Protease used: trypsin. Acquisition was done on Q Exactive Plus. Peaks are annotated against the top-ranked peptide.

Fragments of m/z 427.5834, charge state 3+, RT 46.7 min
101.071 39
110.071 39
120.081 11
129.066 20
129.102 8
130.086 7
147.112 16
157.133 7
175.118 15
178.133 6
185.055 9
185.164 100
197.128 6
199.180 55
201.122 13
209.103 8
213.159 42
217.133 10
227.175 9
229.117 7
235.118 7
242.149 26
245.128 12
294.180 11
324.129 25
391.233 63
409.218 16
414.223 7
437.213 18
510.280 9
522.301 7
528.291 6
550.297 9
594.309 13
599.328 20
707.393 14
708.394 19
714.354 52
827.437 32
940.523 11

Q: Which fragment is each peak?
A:
  101.071 a(2)
  110.071 imm. H
  120.081 imm. F
  129.066 b(2)
  129.102 y(1)-H2O
  130.086 y(1)-NH3
  147.112 y(1)
  185.164 int IV-CO
  199.180 int LI-CO
  201.122 int ID-CO
  209.103 int AH
  213.159 int IV
  217.133 int PF-CO
  227.175 int LI
  229.117 int ID
  235.118 int HP
  242.149 b(3)
  245.128 int PF
  294.180 y(2)
  324.129 int DAH
  391.233 y(3)
  414.223 y(7)^2
  437.213 int IDAH
  510.280 y(4)-H2O
  528.291 y(4)
  599.328 y(5)
  714.354 y(6)
  827.437 y(7)
  940.523 y(8)

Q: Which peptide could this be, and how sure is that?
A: {"GAIVLIDAHPFK": "99%"}

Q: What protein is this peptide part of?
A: 40S ribosomal protein S8 (PTTT1_LOCUS1845, A0A8J9SD94), residues 99 to 110.

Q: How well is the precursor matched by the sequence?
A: Error -0.4 ppm vs. calculated m/z 427.5836.